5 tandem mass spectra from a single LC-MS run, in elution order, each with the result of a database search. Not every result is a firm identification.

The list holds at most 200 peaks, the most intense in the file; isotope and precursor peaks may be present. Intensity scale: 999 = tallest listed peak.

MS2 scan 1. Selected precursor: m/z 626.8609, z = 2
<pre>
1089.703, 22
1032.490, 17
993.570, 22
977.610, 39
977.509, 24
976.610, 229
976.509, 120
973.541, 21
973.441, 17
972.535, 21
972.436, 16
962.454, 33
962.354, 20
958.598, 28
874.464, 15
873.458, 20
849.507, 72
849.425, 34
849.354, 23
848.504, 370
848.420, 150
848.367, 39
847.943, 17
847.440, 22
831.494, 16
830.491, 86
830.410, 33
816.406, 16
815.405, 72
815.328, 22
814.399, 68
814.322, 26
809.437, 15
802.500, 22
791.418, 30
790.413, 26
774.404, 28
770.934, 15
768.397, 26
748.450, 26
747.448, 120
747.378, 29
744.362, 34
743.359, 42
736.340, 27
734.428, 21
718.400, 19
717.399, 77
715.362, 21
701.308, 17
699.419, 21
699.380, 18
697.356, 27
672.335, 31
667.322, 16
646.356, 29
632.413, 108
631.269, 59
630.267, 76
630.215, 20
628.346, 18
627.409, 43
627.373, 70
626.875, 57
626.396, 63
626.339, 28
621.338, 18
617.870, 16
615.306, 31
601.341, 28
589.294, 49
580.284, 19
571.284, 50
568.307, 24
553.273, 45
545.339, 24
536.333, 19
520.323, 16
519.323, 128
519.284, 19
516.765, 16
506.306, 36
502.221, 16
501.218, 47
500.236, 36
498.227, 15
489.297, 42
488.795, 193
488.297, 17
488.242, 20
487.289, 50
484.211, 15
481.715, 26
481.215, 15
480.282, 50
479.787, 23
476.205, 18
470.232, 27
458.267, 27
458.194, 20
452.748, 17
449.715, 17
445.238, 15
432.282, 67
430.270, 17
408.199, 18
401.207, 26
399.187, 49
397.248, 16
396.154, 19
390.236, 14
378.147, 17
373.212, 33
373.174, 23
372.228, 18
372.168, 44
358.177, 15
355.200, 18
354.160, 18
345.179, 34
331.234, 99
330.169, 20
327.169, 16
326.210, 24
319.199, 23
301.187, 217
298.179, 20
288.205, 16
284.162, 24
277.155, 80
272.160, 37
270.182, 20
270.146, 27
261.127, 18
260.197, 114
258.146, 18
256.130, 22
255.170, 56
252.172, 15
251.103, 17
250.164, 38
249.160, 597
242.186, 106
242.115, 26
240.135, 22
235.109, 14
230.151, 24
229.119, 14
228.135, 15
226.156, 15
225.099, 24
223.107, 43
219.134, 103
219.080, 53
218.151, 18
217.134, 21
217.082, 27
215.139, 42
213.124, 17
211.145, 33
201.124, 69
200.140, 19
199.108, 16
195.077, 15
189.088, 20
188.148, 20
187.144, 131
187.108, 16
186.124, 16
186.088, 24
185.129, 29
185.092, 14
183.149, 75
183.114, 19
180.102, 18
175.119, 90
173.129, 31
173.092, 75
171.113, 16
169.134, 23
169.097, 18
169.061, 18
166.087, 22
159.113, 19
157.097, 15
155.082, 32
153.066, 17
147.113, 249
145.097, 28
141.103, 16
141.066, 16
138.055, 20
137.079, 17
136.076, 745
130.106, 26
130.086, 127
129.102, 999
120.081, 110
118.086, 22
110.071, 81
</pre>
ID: YLKTDISTALK
Estimated confidence: high, 99%
Calculated mass: 1251.7075 Da
Error: -0.2 ppm
Explained intensity: 35%
Protein's organism: Homo sapiens
Annotation: y1-H2O 129.102, y1-NH3 130.086, y1-H2O 13C 130.106, Y immonium 136.076, Y immonium 13C 137.079, y1 147.113, y2-H2O 242.186, a2 249.160, a2 13C 250.164, y2 260.197, b2 277.155, internal KTD-H2O 327.169, internal TDI 330.169, y3 331.234, internal KTD 345.179, y4 432.282, b8-H2O²⁺ 452.748, y9-H2O²⁺ 479.787, b9-NH3 976.509, b9-NH3 13C 977.509

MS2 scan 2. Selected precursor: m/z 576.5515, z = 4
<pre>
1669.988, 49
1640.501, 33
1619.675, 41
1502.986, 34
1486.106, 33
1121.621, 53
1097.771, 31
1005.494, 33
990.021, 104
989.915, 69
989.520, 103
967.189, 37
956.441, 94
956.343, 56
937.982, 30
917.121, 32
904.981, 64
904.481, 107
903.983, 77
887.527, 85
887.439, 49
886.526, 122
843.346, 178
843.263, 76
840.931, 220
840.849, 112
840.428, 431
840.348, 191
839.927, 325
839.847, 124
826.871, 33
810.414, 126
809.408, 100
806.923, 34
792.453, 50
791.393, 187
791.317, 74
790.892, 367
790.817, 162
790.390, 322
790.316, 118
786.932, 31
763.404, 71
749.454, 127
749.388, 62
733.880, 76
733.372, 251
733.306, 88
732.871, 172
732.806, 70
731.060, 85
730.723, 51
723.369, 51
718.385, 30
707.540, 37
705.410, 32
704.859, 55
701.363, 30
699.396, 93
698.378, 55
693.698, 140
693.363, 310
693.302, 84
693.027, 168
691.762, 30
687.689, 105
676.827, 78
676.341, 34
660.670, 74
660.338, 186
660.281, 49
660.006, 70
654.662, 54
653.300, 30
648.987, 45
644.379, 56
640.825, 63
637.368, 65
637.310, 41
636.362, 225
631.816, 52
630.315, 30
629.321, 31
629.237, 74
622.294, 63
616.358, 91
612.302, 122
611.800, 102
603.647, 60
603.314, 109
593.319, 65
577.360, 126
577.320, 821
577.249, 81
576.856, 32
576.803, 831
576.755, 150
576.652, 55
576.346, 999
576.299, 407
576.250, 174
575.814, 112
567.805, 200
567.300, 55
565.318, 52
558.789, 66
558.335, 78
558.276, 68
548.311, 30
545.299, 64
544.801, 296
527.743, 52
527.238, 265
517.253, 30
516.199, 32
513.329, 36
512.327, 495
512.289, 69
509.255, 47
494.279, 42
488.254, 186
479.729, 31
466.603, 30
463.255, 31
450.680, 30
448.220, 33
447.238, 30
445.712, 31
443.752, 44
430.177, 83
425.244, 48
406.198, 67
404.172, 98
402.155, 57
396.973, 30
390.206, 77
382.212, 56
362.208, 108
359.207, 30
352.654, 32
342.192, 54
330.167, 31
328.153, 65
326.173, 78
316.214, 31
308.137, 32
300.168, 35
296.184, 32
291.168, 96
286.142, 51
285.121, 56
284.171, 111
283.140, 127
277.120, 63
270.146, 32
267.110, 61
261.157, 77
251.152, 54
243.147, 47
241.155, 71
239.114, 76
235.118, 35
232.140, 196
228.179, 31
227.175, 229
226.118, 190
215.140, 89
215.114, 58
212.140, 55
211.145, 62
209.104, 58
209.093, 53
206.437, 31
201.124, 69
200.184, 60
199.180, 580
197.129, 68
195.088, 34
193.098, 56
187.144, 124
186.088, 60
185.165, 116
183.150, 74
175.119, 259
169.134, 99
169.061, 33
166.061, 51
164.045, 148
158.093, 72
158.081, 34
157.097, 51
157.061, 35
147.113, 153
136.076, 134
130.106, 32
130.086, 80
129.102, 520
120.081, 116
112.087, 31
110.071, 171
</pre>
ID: ILVGNKVDLESEREVSSSEGR
Estimated confidence: low, 45%
Other candidates: anything else (low, 55%)
Annotation: R-NH3 immonium 112.087, y1-NH3 158.093, y1 175.119, a2 199.180, a2 13C 200.184, y2-NH3 215.114, b2 227.175, b2 13C 228.179, y2 232.140, y4 448.220, y14³⁺ 527.238, b13-H2O²⁺ 718.385

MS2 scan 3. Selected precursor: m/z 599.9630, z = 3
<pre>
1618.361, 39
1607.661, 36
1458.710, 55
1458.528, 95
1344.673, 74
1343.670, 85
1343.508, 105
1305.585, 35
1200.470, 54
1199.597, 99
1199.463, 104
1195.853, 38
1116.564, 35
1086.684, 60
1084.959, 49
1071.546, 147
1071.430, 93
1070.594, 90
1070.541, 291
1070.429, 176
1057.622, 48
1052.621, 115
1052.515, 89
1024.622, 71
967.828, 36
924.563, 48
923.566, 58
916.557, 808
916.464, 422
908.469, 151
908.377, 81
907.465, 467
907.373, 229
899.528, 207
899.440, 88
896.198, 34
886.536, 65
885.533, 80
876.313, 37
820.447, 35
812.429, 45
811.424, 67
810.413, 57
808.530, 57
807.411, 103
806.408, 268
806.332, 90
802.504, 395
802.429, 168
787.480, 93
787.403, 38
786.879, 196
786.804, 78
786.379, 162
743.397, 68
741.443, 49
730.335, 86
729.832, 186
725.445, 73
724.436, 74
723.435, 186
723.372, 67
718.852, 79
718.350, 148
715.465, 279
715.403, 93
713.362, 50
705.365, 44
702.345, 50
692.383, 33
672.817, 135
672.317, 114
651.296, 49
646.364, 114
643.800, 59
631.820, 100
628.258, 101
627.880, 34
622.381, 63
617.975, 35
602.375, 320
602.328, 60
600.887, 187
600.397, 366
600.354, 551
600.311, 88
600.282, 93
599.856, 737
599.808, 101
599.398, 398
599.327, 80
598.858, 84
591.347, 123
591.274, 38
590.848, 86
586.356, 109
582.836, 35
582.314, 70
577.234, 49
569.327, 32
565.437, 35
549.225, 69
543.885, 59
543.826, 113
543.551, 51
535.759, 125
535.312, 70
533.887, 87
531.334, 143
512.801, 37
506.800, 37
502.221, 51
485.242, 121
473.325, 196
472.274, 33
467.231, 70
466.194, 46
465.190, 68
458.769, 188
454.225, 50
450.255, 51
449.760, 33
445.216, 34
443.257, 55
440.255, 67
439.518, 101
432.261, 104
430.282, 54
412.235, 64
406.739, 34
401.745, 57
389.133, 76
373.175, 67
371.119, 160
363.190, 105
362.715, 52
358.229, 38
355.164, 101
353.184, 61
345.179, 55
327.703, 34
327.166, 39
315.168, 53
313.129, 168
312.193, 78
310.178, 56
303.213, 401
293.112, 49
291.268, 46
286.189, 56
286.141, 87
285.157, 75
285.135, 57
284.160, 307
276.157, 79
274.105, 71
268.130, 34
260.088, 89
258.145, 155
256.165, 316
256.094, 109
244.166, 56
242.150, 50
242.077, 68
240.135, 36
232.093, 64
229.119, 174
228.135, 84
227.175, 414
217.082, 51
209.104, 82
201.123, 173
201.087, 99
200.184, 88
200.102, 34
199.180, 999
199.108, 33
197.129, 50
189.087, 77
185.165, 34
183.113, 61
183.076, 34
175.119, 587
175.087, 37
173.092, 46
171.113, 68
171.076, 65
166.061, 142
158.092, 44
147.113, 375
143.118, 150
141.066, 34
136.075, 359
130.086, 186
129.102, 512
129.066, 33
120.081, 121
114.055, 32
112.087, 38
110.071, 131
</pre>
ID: ILLDGSEYTC[+57.0215]DVEKR
Estimated confidence: high, 99%
Calculated mass: 1796.8615 Da
Error: +3.2 ppm
Explained intensity: 18%
Protein's organism: Homo sapiens
Annotation: R-NH3 immonium 112.087, Y immonium 136.075, y1-NH3 158.092, y1 175.119, a2 199.180, a2 13C 200.184, b2 227.175, y2-NH3 286.189, y2 303.213, y5-NH3²⁺ 315.168, y3 432.261, y7-H2O²⁺ 445.216, y7²⁺ 454.225, y4 531.334, y8²⁺ 535.759, y9-H2O²⁺ 591.274, y10²⁺ 643.800, y5 646.364, y11²⁺ 672.317, y11²⁺ 13C 672.817, y12²⁺ 729.832, y12²⁺ 13C 730.335, y8-H2O 1052.515

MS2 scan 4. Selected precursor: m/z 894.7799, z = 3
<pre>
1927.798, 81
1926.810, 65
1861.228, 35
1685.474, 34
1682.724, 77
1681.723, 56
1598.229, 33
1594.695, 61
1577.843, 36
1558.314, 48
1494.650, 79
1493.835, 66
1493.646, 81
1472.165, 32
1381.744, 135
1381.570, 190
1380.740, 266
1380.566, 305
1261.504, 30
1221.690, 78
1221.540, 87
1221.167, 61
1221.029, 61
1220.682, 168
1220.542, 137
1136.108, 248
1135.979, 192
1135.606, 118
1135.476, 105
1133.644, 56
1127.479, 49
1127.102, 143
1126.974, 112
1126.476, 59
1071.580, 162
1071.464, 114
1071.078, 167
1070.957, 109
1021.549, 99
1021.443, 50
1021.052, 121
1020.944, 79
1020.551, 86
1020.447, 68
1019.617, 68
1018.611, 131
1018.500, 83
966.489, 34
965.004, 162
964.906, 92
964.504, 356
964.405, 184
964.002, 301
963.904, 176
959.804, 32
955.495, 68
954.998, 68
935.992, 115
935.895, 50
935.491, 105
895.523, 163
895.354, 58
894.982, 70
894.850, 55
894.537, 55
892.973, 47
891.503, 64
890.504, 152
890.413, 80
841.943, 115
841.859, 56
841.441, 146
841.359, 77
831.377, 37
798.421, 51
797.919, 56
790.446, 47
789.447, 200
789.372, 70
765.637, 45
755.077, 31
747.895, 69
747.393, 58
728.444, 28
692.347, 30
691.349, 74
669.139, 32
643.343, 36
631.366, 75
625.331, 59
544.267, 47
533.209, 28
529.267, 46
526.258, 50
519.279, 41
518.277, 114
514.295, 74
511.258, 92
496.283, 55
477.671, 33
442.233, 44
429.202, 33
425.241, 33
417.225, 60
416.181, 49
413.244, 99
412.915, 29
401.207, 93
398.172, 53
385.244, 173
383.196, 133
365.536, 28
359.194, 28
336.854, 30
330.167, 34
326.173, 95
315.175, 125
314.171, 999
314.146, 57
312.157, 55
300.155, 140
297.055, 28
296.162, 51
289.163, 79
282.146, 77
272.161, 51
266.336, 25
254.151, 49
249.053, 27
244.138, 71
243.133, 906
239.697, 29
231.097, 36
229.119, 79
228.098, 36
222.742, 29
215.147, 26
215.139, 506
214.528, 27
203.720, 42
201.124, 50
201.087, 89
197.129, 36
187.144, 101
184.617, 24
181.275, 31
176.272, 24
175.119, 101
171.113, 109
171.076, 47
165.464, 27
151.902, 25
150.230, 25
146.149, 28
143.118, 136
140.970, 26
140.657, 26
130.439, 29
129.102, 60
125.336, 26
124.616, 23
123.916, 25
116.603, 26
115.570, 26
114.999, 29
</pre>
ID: LEAVETLGSTSTIC[+57.0215]SDKTGTLTQNR
Estimated confidence: fairly high, 90%
Calculated mass: 2681.3178 Da
Error: +0.0 ppm
Explained intensity: 28%
Annotation: y1 175.119, a2 215.139, b2 243.133, b2 13C 244.138, internal TLG-H2O 254.151, internal TLG 272.161, internal EAV-H2O 282.146, y2 289.163, b3-H2O 296.162, internal EAV 300.155, internal VET-H2O 312.157, b3 314.171, b3 13C 315.175, internal VET 330.167, internal TLGS 359.194, a4 385.244, internal AVET 401.207, b4 413.244, y3 417.225, internal EAVE 429.202, y4 518.277, y4 13C 519.279, b6-H2O 625.331, y5 631.366, b6 643.343, y14-NH3²⁺ 789.372

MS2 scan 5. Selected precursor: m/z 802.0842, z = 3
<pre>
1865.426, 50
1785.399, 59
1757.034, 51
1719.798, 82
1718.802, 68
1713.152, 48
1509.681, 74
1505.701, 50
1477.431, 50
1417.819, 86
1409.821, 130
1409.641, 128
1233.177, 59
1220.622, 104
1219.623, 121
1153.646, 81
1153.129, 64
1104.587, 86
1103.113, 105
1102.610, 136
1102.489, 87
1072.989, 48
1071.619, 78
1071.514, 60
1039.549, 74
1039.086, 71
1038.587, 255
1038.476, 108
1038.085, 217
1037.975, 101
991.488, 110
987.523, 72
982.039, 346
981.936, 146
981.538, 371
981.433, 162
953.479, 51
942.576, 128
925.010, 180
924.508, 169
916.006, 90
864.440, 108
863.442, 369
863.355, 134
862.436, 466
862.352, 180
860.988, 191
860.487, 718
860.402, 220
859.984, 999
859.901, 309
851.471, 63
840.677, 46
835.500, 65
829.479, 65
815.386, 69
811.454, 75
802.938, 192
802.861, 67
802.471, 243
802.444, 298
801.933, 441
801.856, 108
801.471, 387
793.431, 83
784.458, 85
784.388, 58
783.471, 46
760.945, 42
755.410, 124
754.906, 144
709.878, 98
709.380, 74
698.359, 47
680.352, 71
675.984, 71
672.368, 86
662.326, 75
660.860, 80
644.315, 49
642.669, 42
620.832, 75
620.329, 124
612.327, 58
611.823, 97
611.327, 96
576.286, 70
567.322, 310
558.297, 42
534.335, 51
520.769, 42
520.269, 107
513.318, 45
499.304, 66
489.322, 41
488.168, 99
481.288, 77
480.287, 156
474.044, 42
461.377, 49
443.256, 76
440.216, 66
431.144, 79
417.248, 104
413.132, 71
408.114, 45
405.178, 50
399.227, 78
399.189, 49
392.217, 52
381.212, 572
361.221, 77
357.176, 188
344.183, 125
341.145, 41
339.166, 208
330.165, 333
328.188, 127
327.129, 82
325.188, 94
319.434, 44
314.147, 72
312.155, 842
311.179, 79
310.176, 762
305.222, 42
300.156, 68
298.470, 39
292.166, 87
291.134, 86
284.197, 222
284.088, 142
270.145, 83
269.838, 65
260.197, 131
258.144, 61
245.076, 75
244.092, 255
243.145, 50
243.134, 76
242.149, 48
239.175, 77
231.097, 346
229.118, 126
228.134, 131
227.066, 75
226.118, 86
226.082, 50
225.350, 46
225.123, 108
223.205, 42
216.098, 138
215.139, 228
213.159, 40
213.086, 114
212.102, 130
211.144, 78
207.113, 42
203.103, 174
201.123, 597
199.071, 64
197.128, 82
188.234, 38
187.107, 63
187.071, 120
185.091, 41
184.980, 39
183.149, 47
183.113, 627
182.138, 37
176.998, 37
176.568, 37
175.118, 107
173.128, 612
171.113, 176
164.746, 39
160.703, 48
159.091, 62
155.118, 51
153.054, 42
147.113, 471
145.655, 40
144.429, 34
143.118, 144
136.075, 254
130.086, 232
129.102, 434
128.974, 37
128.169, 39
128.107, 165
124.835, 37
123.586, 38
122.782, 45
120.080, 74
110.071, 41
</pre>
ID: VTELNEPLSNEDRNLLSVAYK
Estimated confidence: fairly high, 90%
Calculated mass: 2403.2282 Da
Error: +1.1 ppm
Explained intensity: 26%
Protein's organism: Homo sapiens
Annotation: y1-H2O 129.102, y1-NH3 130.086, Y immonium 136.075, y1 147.113, a2 173.128, b2-H2O 183.113, b2 201.123, internal SVA 258.144, y2-H2O 292.166, y2 310.176, y2 13C 311.179, b3-H2O 312.155, b3 330.165, internal ELN-H2O 339.166, internal NEP 341.145, internal TEL 344.183, internal ELN 357.176, y3 381.212, b4 443.256, y4 480.287, y4 13C 481.288

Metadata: Organism: Homo sapiens. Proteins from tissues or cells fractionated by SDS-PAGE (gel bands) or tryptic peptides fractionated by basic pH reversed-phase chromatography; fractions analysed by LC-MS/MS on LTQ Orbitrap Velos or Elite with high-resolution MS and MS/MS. The sample: clinical group: histologically normal; time: adult; material: frontal cortex; extract: basic reversed-phase peptide fractionation; method: basic reversed-phase fractionation, LTQ Orbitrap Elite; fraction: 18. The spectra were recorded with HCD fragmentation.